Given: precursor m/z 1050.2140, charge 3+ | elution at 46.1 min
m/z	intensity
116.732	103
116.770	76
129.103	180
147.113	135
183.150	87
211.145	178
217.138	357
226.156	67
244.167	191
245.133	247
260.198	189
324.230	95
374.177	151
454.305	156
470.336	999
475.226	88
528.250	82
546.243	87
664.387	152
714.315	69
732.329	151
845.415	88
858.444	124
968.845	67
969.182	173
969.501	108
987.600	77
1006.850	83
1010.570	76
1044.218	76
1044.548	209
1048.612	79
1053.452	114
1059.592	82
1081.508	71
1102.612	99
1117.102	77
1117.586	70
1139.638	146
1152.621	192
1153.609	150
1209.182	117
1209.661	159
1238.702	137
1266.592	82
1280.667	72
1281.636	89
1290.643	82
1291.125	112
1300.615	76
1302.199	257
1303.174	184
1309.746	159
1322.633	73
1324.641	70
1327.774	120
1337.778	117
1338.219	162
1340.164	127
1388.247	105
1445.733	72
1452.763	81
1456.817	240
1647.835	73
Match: MLETAGEIADGVLINASNPKDFEAAVPLIK, carrying a sodium ion in place of a proton (+21.982 Da) at an undetermined site
ID confidence: fairly high
Taxon: Methanococcus maripaludis | Neutral mass: 3147.620 Da
Ion assignments: 470.336 is y4; 217.138 is a2; 1302.199 is y25(2+); 245.133 is b2; 1044.548 is precursor-NH3(3+); 1152.621 is y22(2+); 260.198 is y2; 129.103 is y1-H2O; 211.145 is int. PL; 969.182 is y28(3+)+i; 1309.746 is y12-H2O; 664.387 is y12(2+); 732.329 is b7; 374.177 is b3; 147.113 is y1; 1340.164 is b26(2+); 1327.774 is y12; 1209.182 is y23(2+); 1053.452 is b10; 1388.247 is y27(2+); 1102.612 is y10; 324.230 is int. PLI; 1281.636 is b25-H2O(2+); 845.415 is b8; 475.226 is b4; 183.150 is int. PL-CO; 1290.643 is b25(2+); 528.250 is b5-H2O; 1452.763 is y28(2+); 1048.612 is y20(2+); 987.600 is y9; 1117.102 is y21(2+); 1044.218 is precursor-H2O(3+); 1322.633 is b13; 714.315 is b7-H2O; 968.845 is y28(3+); 226.156 is int. PK

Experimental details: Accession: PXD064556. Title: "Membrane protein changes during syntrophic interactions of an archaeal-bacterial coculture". Species listed for the study: Nitratidesulfovibrio vulgaris str. Hildenborough and Methanococcus maripaludis S2. Proteins were subjected to digestion with trypsin. Acquired on Orbitrap Exploris 480 with HCD.